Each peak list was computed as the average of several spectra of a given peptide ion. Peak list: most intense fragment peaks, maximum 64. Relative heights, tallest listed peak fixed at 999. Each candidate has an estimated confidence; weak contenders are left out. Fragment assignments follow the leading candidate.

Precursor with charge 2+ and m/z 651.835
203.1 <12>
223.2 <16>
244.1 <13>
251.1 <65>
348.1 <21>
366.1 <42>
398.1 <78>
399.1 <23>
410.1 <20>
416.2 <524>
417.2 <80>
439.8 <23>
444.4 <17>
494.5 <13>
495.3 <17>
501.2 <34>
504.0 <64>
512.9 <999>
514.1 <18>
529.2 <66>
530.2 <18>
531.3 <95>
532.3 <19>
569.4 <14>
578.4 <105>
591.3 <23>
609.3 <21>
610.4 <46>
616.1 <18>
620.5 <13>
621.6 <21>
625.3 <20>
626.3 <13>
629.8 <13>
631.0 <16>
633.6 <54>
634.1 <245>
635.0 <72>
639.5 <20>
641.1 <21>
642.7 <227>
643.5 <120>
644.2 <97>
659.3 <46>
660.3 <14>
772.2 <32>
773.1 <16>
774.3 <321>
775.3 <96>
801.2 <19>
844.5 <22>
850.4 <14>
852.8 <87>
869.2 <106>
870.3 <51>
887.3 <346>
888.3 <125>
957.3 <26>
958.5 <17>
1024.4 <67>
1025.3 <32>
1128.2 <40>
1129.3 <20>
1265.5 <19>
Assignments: 416.2: y4+, 531.3: y5+, 659.3: y6+, 774.3: y7+, 1024.4: y9+, 512.9: y9++, 578.4: y10++, 529.2: b4+, 644.2: b5+, 772.2: b6+, 398.1: b3-H2O+, 869.2: b7-H2O+, 251.1: a2+, 501.2: a4+, 887.3: b7+ or y8+, 642.7: p-H2O++, 399.1: b3-H2O+ isotope, 417.2: y4+ isotope, 530.2: b4+ isotope, 532.3: y5+ isotope, 660.3: y6+ isotope, 773.1: b6+ isotope, 775.3: y7+ isotope, 1025.3: y9+ isotope
Leading candidate: FMHLDKDGAIR
P(correct): 99%
Mods: none
Chemical formula: C57H91N17O16S
Backbone bonds with an ion: 6 of 10
Order not fixed by the main ion series: H3-L4, G8-R11

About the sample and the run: Sample organism: Escherichia coli. Fragment ions were generated by CID. MS2 resolution: low (0.5 m/z tolerance).